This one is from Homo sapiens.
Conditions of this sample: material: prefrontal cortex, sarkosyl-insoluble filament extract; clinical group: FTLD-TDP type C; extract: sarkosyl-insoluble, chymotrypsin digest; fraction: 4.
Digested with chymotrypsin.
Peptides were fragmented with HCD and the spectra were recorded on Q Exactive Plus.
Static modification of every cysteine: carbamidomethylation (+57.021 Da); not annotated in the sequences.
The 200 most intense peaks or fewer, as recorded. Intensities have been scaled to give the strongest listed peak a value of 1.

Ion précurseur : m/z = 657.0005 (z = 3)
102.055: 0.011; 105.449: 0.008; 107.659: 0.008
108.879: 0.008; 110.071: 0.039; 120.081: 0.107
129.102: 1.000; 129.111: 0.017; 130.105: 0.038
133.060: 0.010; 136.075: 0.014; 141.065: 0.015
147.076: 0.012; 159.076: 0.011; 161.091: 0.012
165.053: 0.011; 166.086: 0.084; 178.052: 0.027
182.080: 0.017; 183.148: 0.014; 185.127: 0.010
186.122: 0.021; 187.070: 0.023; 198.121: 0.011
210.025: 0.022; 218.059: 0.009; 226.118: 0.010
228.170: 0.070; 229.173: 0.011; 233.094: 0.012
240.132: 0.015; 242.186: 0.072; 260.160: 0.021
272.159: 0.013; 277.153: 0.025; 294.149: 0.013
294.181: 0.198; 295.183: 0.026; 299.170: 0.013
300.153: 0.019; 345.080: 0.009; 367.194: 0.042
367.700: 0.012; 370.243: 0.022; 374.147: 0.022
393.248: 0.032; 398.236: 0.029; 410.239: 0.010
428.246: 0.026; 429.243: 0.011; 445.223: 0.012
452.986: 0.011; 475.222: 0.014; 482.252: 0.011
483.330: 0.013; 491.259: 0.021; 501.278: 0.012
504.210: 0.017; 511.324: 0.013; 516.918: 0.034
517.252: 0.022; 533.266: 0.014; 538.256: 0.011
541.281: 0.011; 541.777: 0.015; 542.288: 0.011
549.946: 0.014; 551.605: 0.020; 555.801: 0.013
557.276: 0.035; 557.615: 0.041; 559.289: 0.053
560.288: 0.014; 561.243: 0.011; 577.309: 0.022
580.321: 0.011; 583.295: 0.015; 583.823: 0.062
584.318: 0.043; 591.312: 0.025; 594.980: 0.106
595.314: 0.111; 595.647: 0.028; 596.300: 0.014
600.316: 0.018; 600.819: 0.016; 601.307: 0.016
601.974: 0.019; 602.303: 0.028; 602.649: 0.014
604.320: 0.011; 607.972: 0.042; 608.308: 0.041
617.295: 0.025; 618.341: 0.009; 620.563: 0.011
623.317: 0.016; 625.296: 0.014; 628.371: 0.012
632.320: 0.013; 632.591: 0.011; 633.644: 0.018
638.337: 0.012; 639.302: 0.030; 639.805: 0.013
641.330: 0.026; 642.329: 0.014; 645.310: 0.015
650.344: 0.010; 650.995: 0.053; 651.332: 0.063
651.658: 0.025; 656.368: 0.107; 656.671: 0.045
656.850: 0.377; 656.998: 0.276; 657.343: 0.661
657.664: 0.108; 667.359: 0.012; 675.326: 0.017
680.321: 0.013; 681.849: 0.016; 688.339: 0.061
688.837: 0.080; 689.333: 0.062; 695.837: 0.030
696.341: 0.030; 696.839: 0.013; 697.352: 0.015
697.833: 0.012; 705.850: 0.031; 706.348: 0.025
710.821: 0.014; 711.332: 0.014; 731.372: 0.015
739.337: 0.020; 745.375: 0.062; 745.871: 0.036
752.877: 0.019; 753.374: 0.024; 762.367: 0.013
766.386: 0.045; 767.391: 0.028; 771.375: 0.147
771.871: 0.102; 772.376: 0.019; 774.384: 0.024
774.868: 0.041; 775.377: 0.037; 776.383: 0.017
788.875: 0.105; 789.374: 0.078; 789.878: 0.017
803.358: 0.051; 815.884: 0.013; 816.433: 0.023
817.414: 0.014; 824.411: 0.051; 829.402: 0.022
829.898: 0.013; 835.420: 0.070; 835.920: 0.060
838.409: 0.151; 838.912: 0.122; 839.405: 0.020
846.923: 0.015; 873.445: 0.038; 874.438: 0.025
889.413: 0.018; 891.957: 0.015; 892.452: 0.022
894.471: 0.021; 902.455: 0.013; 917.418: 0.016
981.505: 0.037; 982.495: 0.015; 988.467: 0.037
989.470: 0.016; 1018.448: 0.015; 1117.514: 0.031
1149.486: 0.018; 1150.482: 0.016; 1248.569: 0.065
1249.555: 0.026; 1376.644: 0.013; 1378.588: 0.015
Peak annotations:
166.086  y1 +F
294.181  y2 +K
393.248  y3 +V
766.386  y7
894.471  y8 +K
981.505  y9 +S
491.259  y9++
583.823  y11++ +GK
641.330  y12++ +N(+0.98)
705.850  y13++ +E
771.375  y14++ +M
835.420  y15++ +K
891.957  y16++ +I
594.980  y16+++
187.070  b2 +AD
300.153  b3 +I
428.246  b4 +K
559.289  b5 +M
688.339  b6 +E
803.358  b7 +N(+0.98)
988.467  b9 +GK
538.256  b10++ +S
602.303  b11++ +K
710.821  b13++ +GC
739.337  b14++ +G
788.875  b15++ +V
838.409  b16++ +V
902.455  b17++ +K
277.153  y2-NH3
482.252  y9-H2O++
632.320  y12-H2O++
762.367  y14-H2O++
410.239  b4-H2O
541.281  b5-H2O
829.402  b16-H2O++
159.076  a2
272.159  a3
650.995  prec-H2O+++
656.998  prec+++
374.147  internal GCGV
504.210  internal KMEN(+0.98)
102.055  immonium E
120.081  immonium F
295.183  y2 13C
560.288  b5 13C
595.314  y16+++ 13C
595.647  y16+++ 13C2
651.332  prec-H2O+++ 13C
706.348  y13++ 13C
767.391  y7 13C
771.871  y14++ 13C
772.376  y14++ 13C2
789.374  b15++ 13C
789.878  b15++ 13C2
829.898  b16-H2O++ 13C
835.920  y15++ 13C
838.912  b16++ 13C
892.452  y16++ 13C
989.470  b9 13C
Proposed peptides:
  ADIKMEN(+0.98)GKSKGCGVVKF, 0.99
Mods: deamidation on N7
Calculated monoisotopic mass: 1967.9809 Da
Precursor mass error: -0.6 ppm
Explained intensity: 37%
Bond coverage: 14 of 17
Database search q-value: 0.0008
Taxon: Homo sapiens
Precursor neutral mass: 1967.980 Da